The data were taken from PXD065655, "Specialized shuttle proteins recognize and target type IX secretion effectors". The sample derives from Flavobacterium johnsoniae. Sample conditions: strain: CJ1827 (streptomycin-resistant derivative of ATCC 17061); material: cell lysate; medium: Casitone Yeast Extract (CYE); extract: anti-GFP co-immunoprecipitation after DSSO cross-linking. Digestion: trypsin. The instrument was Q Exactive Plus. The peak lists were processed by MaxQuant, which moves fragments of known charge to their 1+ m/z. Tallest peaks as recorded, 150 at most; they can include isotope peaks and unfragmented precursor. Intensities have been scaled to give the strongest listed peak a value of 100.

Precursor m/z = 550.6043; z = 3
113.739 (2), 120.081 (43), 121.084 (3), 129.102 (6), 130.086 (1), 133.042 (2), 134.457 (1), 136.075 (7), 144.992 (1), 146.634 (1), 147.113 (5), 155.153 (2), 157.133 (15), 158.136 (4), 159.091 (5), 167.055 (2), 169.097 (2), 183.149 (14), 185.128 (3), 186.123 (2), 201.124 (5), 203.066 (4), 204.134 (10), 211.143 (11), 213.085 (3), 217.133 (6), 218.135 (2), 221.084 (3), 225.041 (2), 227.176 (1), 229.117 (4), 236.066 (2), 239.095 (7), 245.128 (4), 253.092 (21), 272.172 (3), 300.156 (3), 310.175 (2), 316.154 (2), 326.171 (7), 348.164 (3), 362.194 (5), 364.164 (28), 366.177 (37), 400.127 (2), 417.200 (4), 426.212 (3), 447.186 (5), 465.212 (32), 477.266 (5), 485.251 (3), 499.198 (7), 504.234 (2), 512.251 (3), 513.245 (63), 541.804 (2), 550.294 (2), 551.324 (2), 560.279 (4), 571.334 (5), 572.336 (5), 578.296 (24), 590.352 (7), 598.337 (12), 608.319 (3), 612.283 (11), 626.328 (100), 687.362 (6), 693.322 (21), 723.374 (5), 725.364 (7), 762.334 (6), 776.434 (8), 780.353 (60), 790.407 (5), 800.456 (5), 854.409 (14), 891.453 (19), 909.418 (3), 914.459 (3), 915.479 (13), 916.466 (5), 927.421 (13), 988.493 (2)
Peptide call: DHLFLPFSDLTC(+57.02)GK, 99%
Modifications: carbamidomethylation on C12; Elemental formula: C75H112N18O22S; Theoretical neutral mass: 1648.7919 Da; Precursor mass error: -0.5 ppm; Matched intensity: 71%; Cleavages seen: 12 of 13; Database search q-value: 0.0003; Neutral mass: 1648.791 Da; Residues the ladder does not order: D1-H2
Assignments:
  147.113 y1 +K
  204.134 y2 +G
  364.164 y3 +C(+57.02)
  465.212 y4 +T
  578.296 y5 +L
  693.322 y6 +D
  780.353 y7 +S
  927.421 y8 +F
  253.092 b2 +DH
  366.177 b3 +L
  513.245 b4 +F
  626.328 b5 +L
  723.374 b6 +P
  362.194 b6 2+
  129.102 y1-H2O
  130.086 y1-NH3
  186.123 y2-H2O
  560.279 y5-H2O
  909.418 y8-H2O
  348.164 b3-H2O
  608.319 b5-H2O
  485.251 a4
  598.337 a5
  183.149 int. LP-CO
  201.124 int. DL-CO
  203.066 int. SD
  211.143 int. LP
  217.133 int. PF-CO
  229.117 int. DL
  245.128 int. PF
  417.200 int. SDLT
  447.186 int. PFSD
  120.081 imm(F)
  133.042 imm(C(cam))
  121.084 imm(F) isotope
  218.135 int. PF-CO isotope